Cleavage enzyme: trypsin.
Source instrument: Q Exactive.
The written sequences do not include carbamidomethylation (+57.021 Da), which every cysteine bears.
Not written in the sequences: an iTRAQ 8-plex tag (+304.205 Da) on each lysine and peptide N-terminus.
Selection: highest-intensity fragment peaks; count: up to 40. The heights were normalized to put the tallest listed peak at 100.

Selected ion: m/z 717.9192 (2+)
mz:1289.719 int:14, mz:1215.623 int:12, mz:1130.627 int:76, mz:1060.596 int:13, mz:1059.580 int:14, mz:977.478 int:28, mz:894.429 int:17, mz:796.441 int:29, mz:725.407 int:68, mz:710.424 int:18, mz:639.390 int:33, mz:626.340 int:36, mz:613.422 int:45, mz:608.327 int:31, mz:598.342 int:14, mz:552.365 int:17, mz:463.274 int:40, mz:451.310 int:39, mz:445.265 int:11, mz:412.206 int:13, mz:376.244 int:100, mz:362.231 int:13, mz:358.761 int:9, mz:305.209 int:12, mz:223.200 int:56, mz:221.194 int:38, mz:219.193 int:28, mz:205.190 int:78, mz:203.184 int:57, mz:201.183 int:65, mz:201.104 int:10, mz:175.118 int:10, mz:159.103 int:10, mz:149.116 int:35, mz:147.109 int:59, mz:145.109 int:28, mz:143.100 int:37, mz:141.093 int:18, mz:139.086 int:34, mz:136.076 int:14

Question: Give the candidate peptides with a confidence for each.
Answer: {"ASYVASTK": "99%"}

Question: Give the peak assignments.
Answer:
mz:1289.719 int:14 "n/a", mz:1215.623 int:12 "n/a", mz:1130.627 int:76 "n/a", mz:1060.596 int:13 "n/a", mz:1059.580 int:14 "y7", mz:977.478 int:28 "n/a", mz:894.429 int:17 "n/a", mz:796.441 int:29 "b5", mz:725.407 int:68 "b4", mz:710.424 int:18 "y4", mz:639.390 int:33 "y3", mz:626.340 int:36 "b3", mz:613.422 int:45 "n/a", mz:608.327 int:31 "b3-H2O", mz:598.342 int:14 "a3", mz:552.365 int:17 "y2", mz:463.274 int:40 "b2", mz:451.310 int:39 "y1", mz:445.265 int:11 "b2-H2O", mz:412.206 int:13 "n/a", mz:376.244 int:100 "b1", mz:362.231 int:13 "n/a", mz:358.761 int:9 "n/a", mz:305.209 int:12 "cleaved tag", mz:223.200 int:56 "n/a", mz:221.194 int:38 "n/a", mz:219.193 int:28 "n/a", mz:205.190 int:78 "n/a", mz:203.184 int:57 "n/a", mz:201.183 int:65 "n/a", mz:201.104 int:10 "n/a", mz:175.118 int:10 "n/a", mz:159.103 int:10 "n/a", mz:149.116 int:35 "n/a", mz:147.109 int:59 "n/a", mz:145.109 int:28 "n/a", mz:143.100 int:37 "n/a", mz:141.093 int:18 "n/a", mz:139.086 int:34 "n/a", mz:136.076 int:14 "imm(Y)"

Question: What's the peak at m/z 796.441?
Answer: It is b5 at m/z 796.441: the first 5 residues (ASYVA), charge 1+.

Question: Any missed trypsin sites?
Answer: The peptide contains none.